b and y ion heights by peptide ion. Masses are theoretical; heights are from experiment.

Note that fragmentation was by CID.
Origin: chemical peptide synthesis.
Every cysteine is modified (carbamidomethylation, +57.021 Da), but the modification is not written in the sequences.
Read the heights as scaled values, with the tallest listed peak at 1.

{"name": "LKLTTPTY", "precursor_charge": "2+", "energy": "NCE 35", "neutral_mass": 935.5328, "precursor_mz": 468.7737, "peakList": [[182.081,0.320,"y1"],[242.186,0.240,"b2"],[283.129,0.100,"y2"],[355.270,0.110,"b3"],[378.237,0.100,"b7^2"],[380.182,1.000,"y3"],[412.232,0.020,"y7^2"],[456.318,0.810,"b4"],[481.229,0.990,"y4"],[557.366,0.760,"b5"],[582.277,0.070,"y5"],[654.419,0.040,"b6"],[695.361,0.360,"y6"],[755.466,0.620,"b7"],[823.456,0.050,"y7"]]}

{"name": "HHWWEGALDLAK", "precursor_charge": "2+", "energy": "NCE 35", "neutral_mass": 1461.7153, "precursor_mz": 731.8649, "peakList": [[275.125,0.300,"b2"],[331.234,0.060,"y3"],[446.261,0.020,"y4"],[461.204,0.090,"b3"],[559.345,0.020,"y5"],[566.752,0.070,"b9^2"],[594.806,0.010,"y10^2"],[623.294,0.050,"b10^2"],[630.382,0.020,"y6"],[647.284,0.030,"b4"],[658.812,0.090,"b11^2"],[663.336,0.980,"y11^2"],[687.404,0.110,"y7"],[776.326,0.050,"b5"],[816.446,0.080,"y8"],[833.348,0.010,"b6"],[904.385,0.020,"b7"],[1002.525,0.340,"y9"],[1017.469,0.040,"b8"],[1132.496,0.110,"b9"],[1188.605,1.000,"y10"],[1245.580,0.050,"b10"],[1316.617,0.070,"b11"],[1325.664,0.040,"y11"]]}

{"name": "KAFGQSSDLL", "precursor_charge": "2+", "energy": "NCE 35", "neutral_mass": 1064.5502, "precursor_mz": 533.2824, "peakList": [[200.139,0.020,"b2"],[245.186,0.100,"y2"],[347.208,0.080,"b3"],[360.213,0.020,"y3"],[404.229,0.090,"b4"],[411.193,0.100,"b8^2"],[447.245,0.030,"y4"],[467.735,0.730,"b9^2"],[619.320,0.090,"b6"],[662.336,0.020,"y6"],[706.352,0.080,"b7"],[719.357,0.090,"y7"],[821.379,0.440,"b8"],[866.425,0.070,"y8"],[934.463,1.000,"b9"]]}

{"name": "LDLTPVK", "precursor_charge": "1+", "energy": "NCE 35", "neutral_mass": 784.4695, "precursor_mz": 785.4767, "peakList": [[246.181,0.020,"y2"],[342.202,0.020,"b3"],[343.234,1.000,"y3"],[443.250,0.060,"b4"],[444.282,0.120,"y4"],[540.303,0.060,"b5"],[557.366,1.000,"y5"],[639.371,0.100,"b6"],[672.393,0.060,"y6"]]}

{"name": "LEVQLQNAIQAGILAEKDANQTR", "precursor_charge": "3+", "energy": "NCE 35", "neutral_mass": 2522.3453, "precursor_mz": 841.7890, "peakList": [[243.134,0.040,"b2"],[342.202,0.050,"b3"],[416.717,0.020,"y7^2"],[470.261,0.060,"b4"],[516.757,0.020,"y9^2"],[573.299,0.050,"y10^2"],[583.345,0.120,"b5"],[589.305,0.030,"y5"],[658.352,0.070,"y12^2"],[693.870,0.050,"y13^2"],[704.332,0.030,"y6"],[711.404,0.080,"b6"],[757.900,0.180,"y14^2"],[814.442,0.330,"y15^2"],[825.446,0.040,"b7"],[832.427,0.060,"y7"],[849.960,0.090,"y16^2"],[896.484,0.040,"b8"],[906.982,0.680,"y17^2"],[961.470,0.040,"y8"],[971.011,1.000,"y18^2"],[1009.568,0.030,"b9"],[1027.553,0.900,"y19^2"],[1032.507,0.030,"y9"],[1091.582,0.490,"y20^2"],[1124.600,0.020,"b21^2"],[1137.626,0.010,"b10"],[1141.117,0.360,"y21^2"],[1145.591,0.020,"y10"]]}

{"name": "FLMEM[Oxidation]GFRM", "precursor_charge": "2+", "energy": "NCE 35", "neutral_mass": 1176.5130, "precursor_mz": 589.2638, "peakList": [[261.160,0.380,"b2"],[306.159,0.250,"y2"],[329.146,0.030,"y5^2"],[392.200,0.060,"b3"],[393.667,0.020,"y6^2"],[453.228,0.070,"y3"],[459.188,0.600,"y7^2"],[510.249,0.280,"y4"],[514.738,0.920,"b8^2"],[515.730,0.130,"y8^2"],[521.243,0.100,"b4"],[657.285,0.340,"y5"],[668.278,0.080,"b5"],[725.300,0.030,"b6"],[786.327,0.490,"y6"],[872.368,0.130,"b7"],[917.368,1.000,"y7"],[1028.469,0.120,"b8"],[1030.452,0.040,"y8"]]}

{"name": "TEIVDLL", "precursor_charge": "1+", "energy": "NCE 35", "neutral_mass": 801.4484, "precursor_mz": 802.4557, "peakList": [[231.098,0.010,"b2"],[344.182,0.080,"b3"],[443.250,0.100,"b4"],[459.281,0.070,"y4"],[558.277,0.220,"b5"],[572.365,0.200,"y5"],[671.361,1.000,"b6"],[701.408,0.010,"y6"]]}

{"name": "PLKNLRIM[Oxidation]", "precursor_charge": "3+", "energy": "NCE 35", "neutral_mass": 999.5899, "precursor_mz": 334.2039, "peakList": [[166.053,0.727,"y1"],[211.144,0.091,"b2"],[274.665,0.045,"y4^2"],[279.137,0.364,"y2"],[283.687,0.182,"b5^2"],[361.737,0.682,"b6^2"],[395.734,0.500,"y6^2"],[418.279,0.591,"b7^2"],[435.238,0.273,"y3"],[452.276,1.000,"y7^2"],[453.282,0.500,"b4"],[548.323,0.091,"y4"],[662.365,0.091,"y5"]]}

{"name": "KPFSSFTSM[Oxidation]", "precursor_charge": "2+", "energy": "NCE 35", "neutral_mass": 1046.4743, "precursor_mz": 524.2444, "peakList": [[166.053,0.333,"y1"],[226.155,0.148,"b2"],[253.085,0.537,"y2"],[354.133,0.259,"y3"],[373.223,0.185,"b3"],[441.721,0.056,"b8^2"],[460.255,0.167,"b4"],[501.201,0.130,"y4"],[547.287,0.130,"b5"],[588.233,0.111,"y5"],[675.265,0.130,"y6"],[694.356,0.537,"b6"],[795.404,1.000,"b7"],[822.334,0.185,"y7"],[882.436,0.944,"b8"],[919.387,0.019,"y8"]]}